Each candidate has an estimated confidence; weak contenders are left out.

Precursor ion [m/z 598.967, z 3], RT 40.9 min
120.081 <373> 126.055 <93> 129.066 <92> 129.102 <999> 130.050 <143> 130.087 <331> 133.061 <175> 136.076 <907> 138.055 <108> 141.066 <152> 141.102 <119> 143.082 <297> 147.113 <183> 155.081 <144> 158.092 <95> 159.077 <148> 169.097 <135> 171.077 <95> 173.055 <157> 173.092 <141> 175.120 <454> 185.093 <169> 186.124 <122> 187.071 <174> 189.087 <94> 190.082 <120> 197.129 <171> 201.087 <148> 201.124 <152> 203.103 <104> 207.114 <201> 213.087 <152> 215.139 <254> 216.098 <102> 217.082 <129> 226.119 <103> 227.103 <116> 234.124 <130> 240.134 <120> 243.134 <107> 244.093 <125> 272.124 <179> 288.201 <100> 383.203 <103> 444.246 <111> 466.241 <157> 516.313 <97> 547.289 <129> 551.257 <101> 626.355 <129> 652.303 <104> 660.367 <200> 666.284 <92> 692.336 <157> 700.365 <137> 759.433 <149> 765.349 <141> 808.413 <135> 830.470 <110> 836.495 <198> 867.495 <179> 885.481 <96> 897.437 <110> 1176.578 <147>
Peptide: AAELAYGSDSAVLKEDR (50%); or AAELAYGSDSAVIKEDR (50%)
Precursor neutral mass: 1793.879 Da
Explained peaks, taking the likeliest candidate:
120.081 <373>[?] 126.055 <93>[?] 129.066 <92>[?] 129.102 <999>[?] 130.050 <143>[?] 130.087 <331>[?] 133.061 <175>[?] 136.076 <907>[Imm-Y] 138.055 <108>[?] 141.066 <152>[?] 141.102 <119>[?] 143.082 <297>[b2] 147.113 <183>[?] 155.081 <144>[?] 158.092 <95>[y1-NH3] 159.077 <148>[?] 169.097 <135>[?] 171.077 <95>[?] 173.055 <157>[?] 173.092 <141>[?] 175.120 <454>[y1] 185.093 <169>[?] 186.124 <122>[?] 187.071 <174>[?] 189.087 <94>[?] 190.082 <120>[?] 197.129 <171>[?] 201.087 <148>[?] 201.124 <152>[?] 203.103 <104>[?] 207.114 <201>[?] 213.087 <152>[?] 215.139 <254>[?] 216.098 <102>[?] 217.082 <129>[?] 226.119 <103>[?] 227.103 <116>[?] 234.124 <130>[?] 240.134 <120>[?] 243.134 <107>[?] 244.093 <125>[?] 272.124 <179>[b3] 288.201 <100>[?] 383.203 <103>[?] 444.246 <111>[?] 466.241 <157>[?] 516.313 <97>[?] 547.289 <129>[y4] 551.257 <101>[?] 626.355 <129>[?] 652.303 <104>[?] 660.367 <200>[y5] 666.284 <92>[?] 692.336 <157>[?] 700.365 <137>[?] 759.433 <149>[y6] 765.349 <141>[?] 808.413 <135>[?] 830.470 <110>[y7] 836.495 <198>[?] 867.495 <179>[?] 885.481 <96>[?] 897.437 <110>[?] 1176.578 <147>[y11]

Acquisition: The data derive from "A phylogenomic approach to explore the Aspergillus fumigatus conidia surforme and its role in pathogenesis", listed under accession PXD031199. Recorded for this sample: material: conidial surface peptides (trypsin shaving); medium: potato dextrose agar. Proteins were digested with trypsin. The spectra were recorded on Q Exactive HF.